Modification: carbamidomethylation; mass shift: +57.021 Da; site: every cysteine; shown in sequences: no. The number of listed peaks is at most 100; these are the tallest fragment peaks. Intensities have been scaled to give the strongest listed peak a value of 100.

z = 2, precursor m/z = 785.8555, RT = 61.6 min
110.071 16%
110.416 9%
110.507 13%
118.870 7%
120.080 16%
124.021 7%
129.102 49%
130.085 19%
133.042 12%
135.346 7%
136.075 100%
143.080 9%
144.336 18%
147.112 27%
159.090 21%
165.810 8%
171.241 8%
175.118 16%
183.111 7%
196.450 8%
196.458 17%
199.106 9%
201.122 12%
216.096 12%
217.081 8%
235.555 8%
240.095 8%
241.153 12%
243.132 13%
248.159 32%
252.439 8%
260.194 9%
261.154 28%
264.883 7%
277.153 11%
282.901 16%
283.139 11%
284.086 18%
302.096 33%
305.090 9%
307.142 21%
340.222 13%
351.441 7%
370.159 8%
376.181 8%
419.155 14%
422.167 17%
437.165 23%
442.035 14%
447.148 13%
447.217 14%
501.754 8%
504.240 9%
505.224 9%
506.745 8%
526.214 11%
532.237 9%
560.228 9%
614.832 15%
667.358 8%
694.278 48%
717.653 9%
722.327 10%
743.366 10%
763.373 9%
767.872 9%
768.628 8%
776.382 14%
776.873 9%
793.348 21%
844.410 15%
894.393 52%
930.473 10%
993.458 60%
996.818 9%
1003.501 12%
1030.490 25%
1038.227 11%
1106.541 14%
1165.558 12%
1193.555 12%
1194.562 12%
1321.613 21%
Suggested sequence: EGDYIVTVGNTDCK
Probability correct: 99%
Formula: C65H103N17O26S
Theoretical neutral mass: 1569.6981 Da
Share of listed intensity explained: 39%
Cleavages seen: 9 of 13
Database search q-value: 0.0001
Taxon: Sparus aurata
Precursor neutral mass: 1569.696 Da
Stretches of unproven order: E1-D3, G9-T11
Matched peaks: y1-H2O (129.102); y1-NH3 (130.085); immonium C(cam) (133.042); immonium Y (136.075); y1 (147.112); b3-H2O (284.086); b3 (302.096); y2 (307.142); y3 (422.167); b4-H2O (447.148); b5-H2O (560.228); y6 (694.278); y7 (793.348); y8 (894.393); y9 (993.458); y10 (1106.541)
Probably co-isolated: SQRELETWYQTK, charge 2, m/z 784.89; its peaks: b2 (216.096); y2 (248.159); b6 (743.366); b7 (844.410); b8 (1030.490); b9 (1193.555); b10 (1321.613)

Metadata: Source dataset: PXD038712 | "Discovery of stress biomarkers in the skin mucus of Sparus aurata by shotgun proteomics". Sample from Sparus aurata. Recorded for this sample: material: skin mucus; treatment: hypoxia. For digestion, trypsin was used. The instrument was Q Exactive.